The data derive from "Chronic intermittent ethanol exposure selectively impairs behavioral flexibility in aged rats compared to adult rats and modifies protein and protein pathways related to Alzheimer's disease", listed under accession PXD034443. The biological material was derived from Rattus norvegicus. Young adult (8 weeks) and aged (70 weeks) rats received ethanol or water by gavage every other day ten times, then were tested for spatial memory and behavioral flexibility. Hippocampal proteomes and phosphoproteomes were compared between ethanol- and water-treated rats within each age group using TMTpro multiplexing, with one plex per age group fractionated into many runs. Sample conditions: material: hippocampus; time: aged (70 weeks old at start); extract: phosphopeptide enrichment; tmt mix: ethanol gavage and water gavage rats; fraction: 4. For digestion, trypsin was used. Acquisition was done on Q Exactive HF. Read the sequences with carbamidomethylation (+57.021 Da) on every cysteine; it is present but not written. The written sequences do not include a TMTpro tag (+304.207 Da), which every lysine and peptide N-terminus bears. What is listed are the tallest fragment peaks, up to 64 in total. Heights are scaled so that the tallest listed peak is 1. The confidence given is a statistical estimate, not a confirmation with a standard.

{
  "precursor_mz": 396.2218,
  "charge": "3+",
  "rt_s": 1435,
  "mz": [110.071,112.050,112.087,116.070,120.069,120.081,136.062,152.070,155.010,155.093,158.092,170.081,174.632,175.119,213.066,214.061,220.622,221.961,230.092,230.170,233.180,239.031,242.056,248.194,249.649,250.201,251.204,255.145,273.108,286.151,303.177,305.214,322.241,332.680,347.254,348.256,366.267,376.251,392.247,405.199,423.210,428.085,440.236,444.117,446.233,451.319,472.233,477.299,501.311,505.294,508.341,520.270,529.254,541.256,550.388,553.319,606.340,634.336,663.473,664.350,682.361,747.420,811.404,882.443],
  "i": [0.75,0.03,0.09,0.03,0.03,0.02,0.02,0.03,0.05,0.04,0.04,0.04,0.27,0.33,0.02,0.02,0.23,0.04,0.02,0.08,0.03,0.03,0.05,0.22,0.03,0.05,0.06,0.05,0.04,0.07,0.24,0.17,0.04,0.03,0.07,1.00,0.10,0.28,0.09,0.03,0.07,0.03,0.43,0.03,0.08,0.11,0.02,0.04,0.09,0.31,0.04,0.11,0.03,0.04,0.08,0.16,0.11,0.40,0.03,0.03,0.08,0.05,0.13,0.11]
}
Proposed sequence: AEELHQR
Estimated confidence: 99%
Molecular formula: C44[13C]7H84N14[15N]2O16
Share of listed intensity explained: 67%
From protein: Tubulin-specific chaperone C (Tbcc, M0R7S2)
Residues: 192-198
Measured neutral mass: 1185.644 Da
Labelled peaks:
a1: 348.256
imm. H: 110.071
y3: 440.236
b3: 634.336
y1: 175.119
b2: 505.294
b1: 376.251
y2: 303.177
y3 2+: 220.622
cleaved tag: 305.214
y4: 553.319
y6: 811.404
a3: 606.340
imm. R-NH3: 112.087
y5: 682.361
y2-NH3: 286.151
y3-NH3: 423.210
b4: 747.420
y1-NH3: 158.092
a2: 477.299
y5-H2O: 664.350
y5-H2O 2+: 332.680